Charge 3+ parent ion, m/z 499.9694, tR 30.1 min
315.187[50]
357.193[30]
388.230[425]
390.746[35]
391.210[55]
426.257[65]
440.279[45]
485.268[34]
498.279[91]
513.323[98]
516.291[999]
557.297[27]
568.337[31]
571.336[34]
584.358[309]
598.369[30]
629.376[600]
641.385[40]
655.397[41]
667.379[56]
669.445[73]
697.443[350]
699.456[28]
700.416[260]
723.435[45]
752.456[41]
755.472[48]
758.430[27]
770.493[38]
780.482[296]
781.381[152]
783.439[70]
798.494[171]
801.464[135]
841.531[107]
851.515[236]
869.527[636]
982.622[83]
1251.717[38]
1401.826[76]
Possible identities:
#1 KVWVALTAIQGVGR (confidence 0.99)
Chemical formula: C69H116N20O17
Theoretical neutral mass: 1496.8827 Da
Precursor error: +2.4 ppm
Matched intensity: 84%
Cleavages seen: 7 of 13
Residues whose order the peaks leave open: K1-V4, G11-R14
Fragment matches:
y(6)++ 315.187
int WVA 357.193
y(4) 388.230
b(7)-H2O++ 390.746
b(8)-H2O++ 426.257
b(4) 513.323
y(5) 516.291
b(5) 584.358
y(6) 629.376
a(6) 669.445
b(6) 697.443
y(7) 700.416
a(7) 770.493
b(7)-H2O 780.482
y(8)-H2O 783.439
b(7) 798.494
y(8) 801.464
a(8) 841.531
b(8)-H2O 851.515
b(8) 869.527
b(9) 982.622

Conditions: Species: Phytophthora nicotianae. Sample conditions: material: zoospore flagella membrane fraction; time: zoospore stage; medium: V8 liquid medium, then 2% water agar for 7 days, zoospores released in water; extract: membrane-enriched (Mem-PER), SDS-PAGE gel band in-gel tryptic digest. Proteins were cut into peptides with trypsin. Data were collected on timsTOF Pro.